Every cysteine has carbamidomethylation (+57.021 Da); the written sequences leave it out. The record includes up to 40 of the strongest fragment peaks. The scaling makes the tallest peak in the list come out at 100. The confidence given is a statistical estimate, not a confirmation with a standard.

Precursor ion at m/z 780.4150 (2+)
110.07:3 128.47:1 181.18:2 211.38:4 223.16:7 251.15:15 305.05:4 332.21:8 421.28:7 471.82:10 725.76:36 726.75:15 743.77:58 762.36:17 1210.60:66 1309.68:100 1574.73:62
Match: HLVSATMSGVTTSLR, low
Observed mass: 1558.815 Da
Peaks accounted for:
ion	m/z
y13+	1309.68
y12+	1210.60
b2+	251.15
b3-H2O+	332.21
a2+	223.16
imm(H)	110.07

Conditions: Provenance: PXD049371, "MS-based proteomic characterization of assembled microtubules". The specimen is from Bos taurus. Sample details: material: purified brain tubulin; treatment: none (purified tubulin). Proteolysis: trypsin. MS used: Q Exactive HF.